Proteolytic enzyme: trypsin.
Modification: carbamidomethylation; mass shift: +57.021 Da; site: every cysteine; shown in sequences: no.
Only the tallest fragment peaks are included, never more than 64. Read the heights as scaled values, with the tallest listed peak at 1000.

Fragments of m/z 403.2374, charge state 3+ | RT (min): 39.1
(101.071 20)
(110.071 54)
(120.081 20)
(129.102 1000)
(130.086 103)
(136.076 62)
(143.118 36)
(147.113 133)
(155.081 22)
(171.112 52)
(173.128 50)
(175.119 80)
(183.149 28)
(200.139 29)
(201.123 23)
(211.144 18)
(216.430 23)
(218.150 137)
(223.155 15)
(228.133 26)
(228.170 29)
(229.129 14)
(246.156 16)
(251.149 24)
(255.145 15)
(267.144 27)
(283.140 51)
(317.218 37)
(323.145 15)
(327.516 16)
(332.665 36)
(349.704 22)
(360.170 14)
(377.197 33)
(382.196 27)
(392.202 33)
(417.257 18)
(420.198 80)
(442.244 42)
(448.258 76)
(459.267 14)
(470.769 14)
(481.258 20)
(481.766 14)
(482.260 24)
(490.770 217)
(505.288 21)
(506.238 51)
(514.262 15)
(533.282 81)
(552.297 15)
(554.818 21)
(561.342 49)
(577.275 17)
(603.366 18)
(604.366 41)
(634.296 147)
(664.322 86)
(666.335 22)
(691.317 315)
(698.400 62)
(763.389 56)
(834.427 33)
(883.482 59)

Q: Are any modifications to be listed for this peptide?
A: None.

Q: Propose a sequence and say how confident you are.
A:
1. VKPGQHIMVAK	firm, 99%

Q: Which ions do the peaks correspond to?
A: 101.071 (imm Q), 110.071 (imm H), 129.102 (y1-H2O), 130.086 (y1-NH3), 147.113 (y1), 200.139 (y2-H2O), 201.123 (y2-NH3), 211.144 (b2-NH3), 218.150 (y2), 228.170 (b2), 283.140 (internal PGQ), 317.218 (y3), 323.145 (internal GQH), 327.516 (y9(3+)), 349.704 (y6(2+)), 420.198 (internal PGQH), 442.244 (y8(2+)), 448.258 (y4), 481.258 (internal HIMV), 482.260 (y9-NH3(2+)), 490.770 (y9(2+)), 533.282 (internal PGQHI), 554.818 (y10(2+)), 561.342 (y5), 664.322 (internal PGQHIM), 698.400 (y6), 883.482 (y8)